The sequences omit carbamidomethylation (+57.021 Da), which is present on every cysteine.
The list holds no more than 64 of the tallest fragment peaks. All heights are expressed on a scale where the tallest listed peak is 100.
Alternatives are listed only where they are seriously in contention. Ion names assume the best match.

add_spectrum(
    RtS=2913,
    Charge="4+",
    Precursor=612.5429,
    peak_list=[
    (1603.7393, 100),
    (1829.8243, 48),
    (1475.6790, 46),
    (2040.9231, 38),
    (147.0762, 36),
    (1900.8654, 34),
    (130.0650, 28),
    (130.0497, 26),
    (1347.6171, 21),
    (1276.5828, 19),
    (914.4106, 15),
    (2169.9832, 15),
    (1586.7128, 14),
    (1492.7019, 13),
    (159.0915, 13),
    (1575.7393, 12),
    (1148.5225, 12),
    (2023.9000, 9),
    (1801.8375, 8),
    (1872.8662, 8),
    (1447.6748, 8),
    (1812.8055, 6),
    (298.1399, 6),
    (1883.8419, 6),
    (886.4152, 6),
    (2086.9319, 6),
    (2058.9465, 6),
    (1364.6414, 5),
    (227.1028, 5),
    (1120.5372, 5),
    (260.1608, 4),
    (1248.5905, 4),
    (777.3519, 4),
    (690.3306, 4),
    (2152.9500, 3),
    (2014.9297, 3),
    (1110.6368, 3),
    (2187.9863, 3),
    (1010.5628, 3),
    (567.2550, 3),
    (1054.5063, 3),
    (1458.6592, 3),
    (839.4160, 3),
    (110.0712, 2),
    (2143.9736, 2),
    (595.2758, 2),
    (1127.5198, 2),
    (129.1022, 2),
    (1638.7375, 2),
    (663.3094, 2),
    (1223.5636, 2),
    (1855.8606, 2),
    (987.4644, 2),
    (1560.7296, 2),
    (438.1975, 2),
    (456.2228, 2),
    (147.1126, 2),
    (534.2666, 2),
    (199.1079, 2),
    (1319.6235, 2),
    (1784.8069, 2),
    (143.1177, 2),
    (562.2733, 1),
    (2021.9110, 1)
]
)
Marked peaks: 147.0762 [y1], 260.1608 [y2], 534.2666 [b4], 663.3094 [b5], 777.3519 [b6], 914.4106 [b7], 1148.5225 [b9], 1276.5828 [b10], 1347.6171 [b11], 1475.6790 [b12], 1603.7393 [b13], 1829.8243 [b15], 1900.8654 [b16], 2086.9319 [b17], 2187.9863 [b18], 130.0497 [y1-NH3], 1458.6592 [b12-NH3], 1586.7128 [b13-NH3], 1812.8055 [b15-NH3], 1883.8419 [b16-NH3], 2169.9832 [b18-H2O], 886.4152 [a7], 1248.5905 [a10], 1319.6235 [a11], 1447.6748 [a12], 1575.7393 [a13], 1801.8375 [a15], 1872.8662 [a16], 2058.9465 [a17], 199.1079 [internal PE-CO], 227.1028 [internal PE], 298.1399 [internal PEA], 456.2228 [internal QAQQ], 562.2733 [internal PHQAQ], 690.3306 [internal PHQAQQ], 110.0712 [H immonium], 159.0915 [W immonium]
First choice: VYRDENHPHQAQQPEAWTIQ
Posterior probability: 0.99
Other possibilities: n/a
Elemental formula: C107H155N33O34 | Theoretical neutral mass: 2446.1414 Da | Error: +0.4 ppm | Matched intensity: 78% | Backbone bonds with an ion: 14 of 19 | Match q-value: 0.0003 | Stretches of unproven order: V1-D4, P8-H9, P14-E15

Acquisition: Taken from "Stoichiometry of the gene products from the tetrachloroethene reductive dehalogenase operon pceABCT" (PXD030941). Proteolytic enzyme: trypsin. The instrument was Orbitrap Exploris 480.